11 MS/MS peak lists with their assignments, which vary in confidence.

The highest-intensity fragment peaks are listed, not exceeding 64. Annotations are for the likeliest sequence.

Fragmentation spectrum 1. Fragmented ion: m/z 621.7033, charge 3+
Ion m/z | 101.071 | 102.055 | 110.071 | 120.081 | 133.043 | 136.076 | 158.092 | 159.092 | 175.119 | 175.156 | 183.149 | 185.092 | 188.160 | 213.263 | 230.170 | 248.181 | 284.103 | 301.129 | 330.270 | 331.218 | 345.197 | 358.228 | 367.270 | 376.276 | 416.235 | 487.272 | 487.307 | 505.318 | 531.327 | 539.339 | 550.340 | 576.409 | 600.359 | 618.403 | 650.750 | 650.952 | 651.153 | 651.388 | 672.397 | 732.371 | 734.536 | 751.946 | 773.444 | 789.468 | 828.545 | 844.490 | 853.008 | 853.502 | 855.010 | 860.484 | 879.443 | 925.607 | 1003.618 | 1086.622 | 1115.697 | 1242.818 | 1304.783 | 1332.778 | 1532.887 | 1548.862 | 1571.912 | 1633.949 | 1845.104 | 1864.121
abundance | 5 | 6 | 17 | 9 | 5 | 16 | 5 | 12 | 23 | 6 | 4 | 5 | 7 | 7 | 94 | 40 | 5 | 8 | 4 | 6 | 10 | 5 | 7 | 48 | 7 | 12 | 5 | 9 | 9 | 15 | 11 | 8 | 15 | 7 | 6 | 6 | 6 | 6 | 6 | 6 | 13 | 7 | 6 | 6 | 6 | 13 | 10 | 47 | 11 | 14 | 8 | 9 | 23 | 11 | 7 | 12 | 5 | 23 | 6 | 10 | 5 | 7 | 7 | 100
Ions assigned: {"230.17": "cleaved tag", "175.12": "y1", "1003.62": "b5", "1332.78": "b8", "860.48": "y8", "550.34": "b6-NH3++", "751.95": "b10++", "102.06": "Imm-E", "1532.89": "y12", "331.22": "b1", "1571.91": "b11-H2O", "158.09": "y1-NH3", "1304.78": "a8"}
Shortlist: {"[TMT6plex]-TTVK[TMT6plex]DLSELGSVR": 0.99}
Molecular formula: C75[13C]8H145N19[15N]2O26; Monoisotopic mass: 1862.0879 Da; Error: +0.1 ppm; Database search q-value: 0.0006

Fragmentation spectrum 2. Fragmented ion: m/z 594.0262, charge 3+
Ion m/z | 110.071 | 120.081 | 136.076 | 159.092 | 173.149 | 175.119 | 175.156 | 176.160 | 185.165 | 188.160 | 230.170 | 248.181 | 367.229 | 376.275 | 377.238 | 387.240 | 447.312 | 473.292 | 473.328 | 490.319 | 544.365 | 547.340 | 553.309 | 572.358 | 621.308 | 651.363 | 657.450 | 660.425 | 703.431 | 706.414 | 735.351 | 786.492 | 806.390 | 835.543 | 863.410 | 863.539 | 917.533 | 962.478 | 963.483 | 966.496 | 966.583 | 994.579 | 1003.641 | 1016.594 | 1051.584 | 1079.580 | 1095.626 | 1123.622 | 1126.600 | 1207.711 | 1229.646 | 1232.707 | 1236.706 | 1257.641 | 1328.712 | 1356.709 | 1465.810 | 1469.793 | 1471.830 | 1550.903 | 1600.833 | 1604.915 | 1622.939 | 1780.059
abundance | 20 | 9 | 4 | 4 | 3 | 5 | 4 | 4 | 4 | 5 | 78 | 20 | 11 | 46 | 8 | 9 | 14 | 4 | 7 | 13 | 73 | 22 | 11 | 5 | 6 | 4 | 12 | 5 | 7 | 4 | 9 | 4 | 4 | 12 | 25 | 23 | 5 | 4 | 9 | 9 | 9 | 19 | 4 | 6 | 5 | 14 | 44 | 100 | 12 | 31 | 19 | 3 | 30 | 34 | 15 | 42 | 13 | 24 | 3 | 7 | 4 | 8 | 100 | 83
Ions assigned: {"1123.62": "b5", "1780.06": "precursor", "230.17": "cleaved tag", "544.37": "y3", "376.28": "y1", "1095.63": "a5", "1236.71": "b6", "863.54": "b3", "994.58": "b4", "447.31": "y2", "657.45": "y4", "835.54": "a3", "553.31": "b5-H2O++", "120.08": "Imm-F", "966.58": "a4", "377.24": "b1", "917.53": "y6", "786.49": "y5"}
Shortlist: {"[TMT6plex]-FK[TMT6plex]EMELPAK[TMT6plex]": 0.99}
Molecular formula: C74[13C]12H141N14[15N]3O20S; Monoisotopic mass: 1779.0573 Da; Error: -0.3 ppm; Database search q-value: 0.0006

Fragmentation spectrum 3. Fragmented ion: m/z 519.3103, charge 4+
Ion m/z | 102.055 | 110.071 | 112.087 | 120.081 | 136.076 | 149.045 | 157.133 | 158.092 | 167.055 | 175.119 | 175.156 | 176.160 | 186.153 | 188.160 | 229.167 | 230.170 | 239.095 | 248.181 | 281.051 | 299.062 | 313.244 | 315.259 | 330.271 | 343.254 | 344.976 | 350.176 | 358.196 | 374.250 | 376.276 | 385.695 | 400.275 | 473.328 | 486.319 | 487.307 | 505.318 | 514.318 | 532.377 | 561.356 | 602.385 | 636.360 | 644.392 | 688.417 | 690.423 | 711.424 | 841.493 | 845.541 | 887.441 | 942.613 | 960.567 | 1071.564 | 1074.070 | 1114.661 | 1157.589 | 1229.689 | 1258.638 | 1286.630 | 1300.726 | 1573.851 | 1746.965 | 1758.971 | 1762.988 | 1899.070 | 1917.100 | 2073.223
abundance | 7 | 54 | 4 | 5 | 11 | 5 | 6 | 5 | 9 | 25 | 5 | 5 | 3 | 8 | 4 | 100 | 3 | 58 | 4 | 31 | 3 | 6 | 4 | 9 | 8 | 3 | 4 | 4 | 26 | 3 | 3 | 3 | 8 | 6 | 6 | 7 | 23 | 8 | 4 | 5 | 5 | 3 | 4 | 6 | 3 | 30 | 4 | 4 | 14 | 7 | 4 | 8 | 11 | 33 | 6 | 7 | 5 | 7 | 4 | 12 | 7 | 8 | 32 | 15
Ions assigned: {"230.17": "cleaved tag", "1229.69": "b8", "845.54": "y5", "175.12": "y1", "532.38": "y2", "960.57": "y6", "343.25": "b1", "1114.66": "b7", "486.32": "a3", "514.32": "b3", "102.06": "Imm-E", "315.26": "a1", "1300.73": "b9", "644.39": "y3-NH3", "158.09": "y1-NH3", "112.09": "Imm-R-NH3", "942.61": "b5", "400.28": "b2"}
Shortlist: {"[TMT6plex]-IGNAK[TMT6plex]GDDALEK[TMT6plex]R": 0.99}
Molecular formula: C81[13C]12H159N22[15N]3O27; Monoisotopic mass: 2073.2151 Da; Error: -1.4 ppm; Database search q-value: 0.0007

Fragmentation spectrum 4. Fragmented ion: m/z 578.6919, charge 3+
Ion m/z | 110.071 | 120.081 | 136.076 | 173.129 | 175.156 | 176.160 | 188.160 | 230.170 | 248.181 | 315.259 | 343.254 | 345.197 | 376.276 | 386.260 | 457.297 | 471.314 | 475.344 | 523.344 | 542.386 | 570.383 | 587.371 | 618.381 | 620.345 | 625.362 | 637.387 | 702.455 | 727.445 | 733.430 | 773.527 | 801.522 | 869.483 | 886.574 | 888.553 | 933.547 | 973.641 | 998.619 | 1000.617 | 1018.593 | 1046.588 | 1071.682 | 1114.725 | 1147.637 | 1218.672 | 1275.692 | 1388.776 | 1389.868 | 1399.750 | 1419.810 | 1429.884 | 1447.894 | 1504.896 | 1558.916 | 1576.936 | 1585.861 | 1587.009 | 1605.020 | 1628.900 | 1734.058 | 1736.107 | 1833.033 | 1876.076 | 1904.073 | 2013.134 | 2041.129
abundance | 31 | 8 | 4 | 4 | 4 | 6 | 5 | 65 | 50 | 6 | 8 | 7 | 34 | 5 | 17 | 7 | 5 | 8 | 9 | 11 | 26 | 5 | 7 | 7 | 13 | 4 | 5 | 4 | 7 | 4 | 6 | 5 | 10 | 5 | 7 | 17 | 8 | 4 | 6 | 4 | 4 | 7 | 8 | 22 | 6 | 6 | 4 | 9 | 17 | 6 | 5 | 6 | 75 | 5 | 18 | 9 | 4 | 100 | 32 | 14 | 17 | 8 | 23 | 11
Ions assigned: {"1734.06": "precursor", "230.17": "cleaved tag", "1587.01": "b8", "888.55": "b4", "620.35": "y3", "773.53": "a3", "345.20": "b1", "1389.87": "y8", "933.55": "y6", "1114.73": "b6", "801.52": "b3", "702.46": "b2", "733.43": "y4"}
Shortlist: {"[TMT6plex]-DK[TMT6plex]VSLIK[TMT6plex]DE": 0.90}
Molecular formula: C69[13C]12H139N14[15N]3O23; Monoisotopic mass: 1733.0543 Da; Error: -0.3 ppm; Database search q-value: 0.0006

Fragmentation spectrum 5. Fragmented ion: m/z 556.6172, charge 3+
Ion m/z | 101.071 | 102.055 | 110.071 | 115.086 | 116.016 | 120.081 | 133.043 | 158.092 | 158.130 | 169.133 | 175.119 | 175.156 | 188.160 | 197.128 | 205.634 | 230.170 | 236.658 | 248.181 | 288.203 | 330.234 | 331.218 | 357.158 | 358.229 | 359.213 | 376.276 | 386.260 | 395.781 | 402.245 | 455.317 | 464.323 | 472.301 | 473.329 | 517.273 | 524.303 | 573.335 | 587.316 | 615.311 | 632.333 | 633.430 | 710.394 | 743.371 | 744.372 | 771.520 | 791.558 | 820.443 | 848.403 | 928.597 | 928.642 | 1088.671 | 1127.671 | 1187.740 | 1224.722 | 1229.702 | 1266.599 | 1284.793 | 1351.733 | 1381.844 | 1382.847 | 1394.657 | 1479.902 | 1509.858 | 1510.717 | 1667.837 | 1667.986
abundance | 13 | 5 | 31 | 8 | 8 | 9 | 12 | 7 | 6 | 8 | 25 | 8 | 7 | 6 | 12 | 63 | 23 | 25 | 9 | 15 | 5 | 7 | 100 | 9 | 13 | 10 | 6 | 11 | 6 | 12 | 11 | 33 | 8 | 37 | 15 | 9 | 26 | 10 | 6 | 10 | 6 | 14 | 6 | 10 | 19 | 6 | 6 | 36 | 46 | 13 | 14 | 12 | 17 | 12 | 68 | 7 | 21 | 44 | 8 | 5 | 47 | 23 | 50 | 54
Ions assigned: {"230.17": "cleaved tag", "1667.84": "precursor", "175.12": "y1", "820.44": "y6", "101.07": "Imm-Q", "133.04": "Imm-C(cam)", "1266.60": "b8", "472.30": "b2", "402.25": "y3", "632.33": "b3", "359.21": "b1", "120.08": "Imm-F", "517.27": "y4", "1394.66": "b9", "158.09": "y1-NH3", "848.40": "b5", "102.06": "Imm-E", "331.22": "a1"}
Shortlist: {"[TMT6plex]-EIC[Carbamidomethyl]SEFRDQVR": 0.90}
Molecular formula: C67[13C]4H115N20[15N]O23S; Monoisotopic mass: 1666.8300 Da; Error: -0.1 ppm; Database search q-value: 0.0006

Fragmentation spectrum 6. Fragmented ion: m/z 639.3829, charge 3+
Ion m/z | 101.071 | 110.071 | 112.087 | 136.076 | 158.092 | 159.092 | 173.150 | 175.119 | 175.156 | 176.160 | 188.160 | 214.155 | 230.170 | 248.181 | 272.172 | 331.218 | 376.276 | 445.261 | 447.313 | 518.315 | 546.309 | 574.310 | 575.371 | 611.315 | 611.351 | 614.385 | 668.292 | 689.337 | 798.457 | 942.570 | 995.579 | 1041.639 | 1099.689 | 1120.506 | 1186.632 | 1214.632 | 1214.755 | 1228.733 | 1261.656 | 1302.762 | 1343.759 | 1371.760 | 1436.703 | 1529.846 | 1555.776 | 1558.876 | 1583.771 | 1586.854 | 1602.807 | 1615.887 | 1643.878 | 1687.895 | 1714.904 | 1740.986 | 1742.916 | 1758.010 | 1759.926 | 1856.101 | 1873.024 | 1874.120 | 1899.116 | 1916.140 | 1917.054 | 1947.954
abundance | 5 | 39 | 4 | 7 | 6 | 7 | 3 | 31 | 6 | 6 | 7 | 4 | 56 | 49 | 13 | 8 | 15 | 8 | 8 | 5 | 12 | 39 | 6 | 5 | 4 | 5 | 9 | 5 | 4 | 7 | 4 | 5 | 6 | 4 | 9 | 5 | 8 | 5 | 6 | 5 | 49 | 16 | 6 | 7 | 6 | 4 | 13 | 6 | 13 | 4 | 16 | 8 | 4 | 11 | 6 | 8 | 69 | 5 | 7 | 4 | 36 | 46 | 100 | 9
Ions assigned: {"230.17": "cleaved tag", "1916.14": "precursor", "376.28": "y1", "447.31": "y2", "575.37": "y3", "1302.76": "y9", "614.39": "b3", "101.07": "Imm-Q", "112.09": "Imm-R-NH3", "995.58": "b6-NH3"}
Shortlist: {"[TMT6plex]-RLDRLEETVQAK[TMT6plex]": 0.90}
Molecular formula: C77[13C]8H148N22[15N]2O25; Monoisotopic mass: 1915.1257 Da; Error: +0.6 ppm; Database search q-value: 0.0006

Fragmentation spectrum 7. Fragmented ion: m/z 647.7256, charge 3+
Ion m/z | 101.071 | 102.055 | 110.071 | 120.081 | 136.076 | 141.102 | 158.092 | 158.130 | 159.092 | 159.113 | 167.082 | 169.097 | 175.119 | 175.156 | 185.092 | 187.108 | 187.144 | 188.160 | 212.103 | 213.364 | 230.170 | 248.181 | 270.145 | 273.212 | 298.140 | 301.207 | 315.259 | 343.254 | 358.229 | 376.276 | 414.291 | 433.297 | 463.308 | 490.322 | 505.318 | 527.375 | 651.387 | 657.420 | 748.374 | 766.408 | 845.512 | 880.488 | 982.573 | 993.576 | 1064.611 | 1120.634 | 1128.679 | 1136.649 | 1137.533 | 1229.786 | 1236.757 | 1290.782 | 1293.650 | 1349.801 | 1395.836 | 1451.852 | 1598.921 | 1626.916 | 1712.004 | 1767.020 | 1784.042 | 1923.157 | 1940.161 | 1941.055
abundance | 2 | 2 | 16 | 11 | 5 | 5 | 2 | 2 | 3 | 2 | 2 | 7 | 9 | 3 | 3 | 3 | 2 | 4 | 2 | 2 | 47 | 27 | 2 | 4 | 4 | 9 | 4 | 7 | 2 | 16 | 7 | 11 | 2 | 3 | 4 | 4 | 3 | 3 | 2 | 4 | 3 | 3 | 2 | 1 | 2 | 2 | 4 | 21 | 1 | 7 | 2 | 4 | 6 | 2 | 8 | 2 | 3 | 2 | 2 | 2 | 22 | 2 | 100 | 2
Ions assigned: {"230.17": "cleaved tag", "376.28": "y1", "120.08": "Imm-F", "343.25": "b1", "766.41": "y5", "315.26": "a1", "1290.78": "b7", "490.32": "b2", "651.39": "y4", "1598.92": "y10", "463.31": "y2", "1451.85": "y9", "1236.76": "y7"}
Shortlist: {"[TMT6plex]-LFTNLK[TMT6plex]DTSSK[TMT6plex]": 0.90}
Molecular formula: C79[13C]12H152N17[15N]3O25; Monoisotopic mass: 1940.1551 Da; Error: -0.1 ppm; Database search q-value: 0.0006

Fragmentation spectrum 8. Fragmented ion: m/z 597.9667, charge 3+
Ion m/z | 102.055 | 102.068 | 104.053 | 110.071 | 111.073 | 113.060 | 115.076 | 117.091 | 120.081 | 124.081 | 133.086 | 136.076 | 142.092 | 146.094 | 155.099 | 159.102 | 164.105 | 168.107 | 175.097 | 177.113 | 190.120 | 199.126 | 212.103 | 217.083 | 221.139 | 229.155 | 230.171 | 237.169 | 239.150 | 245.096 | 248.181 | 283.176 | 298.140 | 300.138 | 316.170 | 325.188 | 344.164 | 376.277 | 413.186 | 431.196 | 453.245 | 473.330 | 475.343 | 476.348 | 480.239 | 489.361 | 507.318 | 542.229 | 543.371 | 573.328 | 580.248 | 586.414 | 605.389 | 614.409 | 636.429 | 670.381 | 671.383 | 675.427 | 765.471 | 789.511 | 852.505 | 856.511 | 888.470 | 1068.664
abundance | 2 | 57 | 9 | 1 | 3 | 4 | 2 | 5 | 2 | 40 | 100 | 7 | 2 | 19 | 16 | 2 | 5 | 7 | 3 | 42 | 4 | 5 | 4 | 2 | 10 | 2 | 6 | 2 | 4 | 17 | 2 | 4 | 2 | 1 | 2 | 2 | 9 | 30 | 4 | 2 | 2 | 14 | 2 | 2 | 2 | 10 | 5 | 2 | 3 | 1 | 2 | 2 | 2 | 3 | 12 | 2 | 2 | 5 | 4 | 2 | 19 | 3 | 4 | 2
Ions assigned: -
Shortlist: no peptide assigned

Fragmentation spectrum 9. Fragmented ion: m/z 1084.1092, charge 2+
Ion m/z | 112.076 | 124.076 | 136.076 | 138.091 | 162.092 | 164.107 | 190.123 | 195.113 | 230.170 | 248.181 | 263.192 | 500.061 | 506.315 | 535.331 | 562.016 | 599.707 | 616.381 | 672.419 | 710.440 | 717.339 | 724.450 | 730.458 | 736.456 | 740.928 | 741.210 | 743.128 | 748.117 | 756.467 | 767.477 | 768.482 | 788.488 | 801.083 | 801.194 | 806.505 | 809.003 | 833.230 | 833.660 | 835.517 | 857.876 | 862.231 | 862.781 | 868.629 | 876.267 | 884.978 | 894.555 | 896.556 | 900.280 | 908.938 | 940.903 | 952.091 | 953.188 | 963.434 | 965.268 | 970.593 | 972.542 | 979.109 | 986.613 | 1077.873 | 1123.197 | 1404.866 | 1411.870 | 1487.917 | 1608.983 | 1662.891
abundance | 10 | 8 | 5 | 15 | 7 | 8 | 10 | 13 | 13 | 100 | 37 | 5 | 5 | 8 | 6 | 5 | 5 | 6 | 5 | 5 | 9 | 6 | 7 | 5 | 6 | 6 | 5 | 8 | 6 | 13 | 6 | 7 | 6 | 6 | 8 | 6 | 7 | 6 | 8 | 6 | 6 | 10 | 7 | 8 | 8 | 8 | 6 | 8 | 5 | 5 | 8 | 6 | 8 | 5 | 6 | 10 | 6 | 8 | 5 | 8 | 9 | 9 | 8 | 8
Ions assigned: -
Shortlist: unidentified

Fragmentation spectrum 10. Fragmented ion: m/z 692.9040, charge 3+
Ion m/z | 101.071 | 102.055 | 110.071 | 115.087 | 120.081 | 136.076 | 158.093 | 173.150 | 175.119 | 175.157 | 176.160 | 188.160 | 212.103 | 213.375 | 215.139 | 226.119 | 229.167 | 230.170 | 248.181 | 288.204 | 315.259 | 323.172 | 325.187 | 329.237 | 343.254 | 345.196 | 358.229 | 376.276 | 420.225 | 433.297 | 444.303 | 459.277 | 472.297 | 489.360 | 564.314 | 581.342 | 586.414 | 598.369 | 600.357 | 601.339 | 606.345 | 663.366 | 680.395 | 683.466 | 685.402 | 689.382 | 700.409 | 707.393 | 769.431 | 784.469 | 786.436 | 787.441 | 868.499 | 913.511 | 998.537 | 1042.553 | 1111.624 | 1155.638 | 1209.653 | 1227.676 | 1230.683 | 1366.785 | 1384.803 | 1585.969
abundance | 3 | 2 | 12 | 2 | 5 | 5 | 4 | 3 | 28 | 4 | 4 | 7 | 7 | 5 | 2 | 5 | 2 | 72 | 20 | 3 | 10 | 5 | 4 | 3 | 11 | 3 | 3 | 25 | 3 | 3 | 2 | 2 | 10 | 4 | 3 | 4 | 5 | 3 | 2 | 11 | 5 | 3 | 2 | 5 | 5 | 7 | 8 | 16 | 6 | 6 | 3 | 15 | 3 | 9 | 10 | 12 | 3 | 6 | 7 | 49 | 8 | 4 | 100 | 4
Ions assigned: -
Shortlist: not identified

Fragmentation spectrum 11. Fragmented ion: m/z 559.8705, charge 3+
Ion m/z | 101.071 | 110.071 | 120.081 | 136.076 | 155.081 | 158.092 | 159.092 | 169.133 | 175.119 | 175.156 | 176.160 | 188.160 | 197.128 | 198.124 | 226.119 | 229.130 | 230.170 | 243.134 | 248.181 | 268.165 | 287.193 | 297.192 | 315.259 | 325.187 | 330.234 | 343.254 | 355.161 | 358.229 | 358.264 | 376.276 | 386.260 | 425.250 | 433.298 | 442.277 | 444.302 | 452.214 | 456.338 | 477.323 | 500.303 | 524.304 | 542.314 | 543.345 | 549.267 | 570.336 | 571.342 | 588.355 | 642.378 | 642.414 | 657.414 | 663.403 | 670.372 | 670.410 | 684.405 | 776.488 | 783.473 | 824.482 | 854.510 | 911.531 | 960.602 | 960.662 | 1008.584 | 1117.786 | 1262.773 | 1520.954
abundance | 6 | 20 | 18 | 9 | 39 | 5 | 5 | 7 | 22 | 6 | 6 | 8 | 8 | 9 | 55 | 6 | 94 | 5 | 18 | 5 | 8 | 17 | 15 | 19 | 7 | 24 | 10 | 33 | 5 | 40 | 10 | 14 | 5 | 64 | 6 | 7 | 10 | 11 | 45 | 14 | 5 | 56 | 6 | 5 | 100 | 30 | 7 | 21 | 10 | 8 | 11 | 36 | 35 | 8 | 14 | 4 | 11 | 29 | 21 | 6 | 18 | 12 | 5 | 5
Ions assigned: -
Shortlist: unidentified

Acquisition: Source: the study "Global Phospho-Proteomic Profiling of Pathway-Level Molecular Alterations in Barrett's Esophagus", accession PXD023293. The sample analysed here came from Homo sapiens. The proteins had been digested by trypsin. MS/MS acquired on Q Exactive HF-X. Peaks come from MaxQuant's processed lists, in which most multiply charged fragments are given as 1+.